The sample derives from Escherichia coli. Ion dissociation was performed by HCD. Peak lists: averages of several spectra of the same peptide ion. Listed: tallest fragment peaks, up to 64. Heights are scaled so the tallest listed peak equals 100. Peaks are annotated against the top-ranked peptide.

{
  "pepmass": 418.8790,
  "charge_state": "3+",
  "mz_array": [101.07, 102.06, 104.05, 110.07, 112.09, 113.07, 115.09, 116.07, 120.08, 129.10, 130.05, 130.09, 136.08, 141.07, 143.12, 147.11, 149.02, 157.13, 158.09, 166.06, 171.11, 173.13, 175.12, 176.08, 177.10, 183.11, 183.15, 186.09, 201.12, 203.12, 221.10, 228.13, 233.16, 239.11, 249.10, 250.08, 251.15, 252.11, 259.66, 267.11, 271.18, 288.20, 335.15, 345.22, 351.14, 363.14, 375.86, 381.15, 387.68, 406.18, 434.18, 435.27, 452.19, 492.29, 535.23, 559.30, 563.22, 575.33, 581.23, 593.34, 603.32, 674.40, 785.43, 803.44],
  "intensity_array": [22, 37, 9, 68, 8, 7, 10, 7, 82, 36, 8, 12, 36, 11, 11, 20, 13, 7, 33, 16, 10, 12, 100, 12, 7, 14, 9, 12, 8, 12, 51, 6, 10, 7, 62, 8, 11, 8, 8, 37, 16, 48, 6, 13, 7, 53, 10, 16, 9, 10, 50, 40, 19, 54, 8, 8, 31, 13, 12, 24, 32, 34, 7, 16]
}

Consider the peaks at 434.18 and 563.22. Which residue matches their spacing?
For a gap of 129.04, the match is glutamate (E), with residue mass 129.04.

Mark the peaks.
175.12: y1
288.20: y2
435.27: y3
492.29: y4
593.34: y5
249.10: b2
363.14: b3
434.18: b4
563.22: b5
158.09: y1-NH3
271.18: y2-NH3
575.33: y5-H2O
674.40: y6-H2O
803.44: y7-H2O
221.10: a2
335.15: a3
406.18: a4
535.23: a5
173.13: int(VT-CO)
183.11: int(VT-H2O)
186.09: int(NA)
201.12: int(VT)
252.11: int(HN)
452.19: int(HNAE)
102.06: immonium E
110.07: immonium H
112.09: immonium R-NH3
120.08: immonium F

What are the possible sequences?
E[-18.0106]HNAEVTGFIR - confident, 99%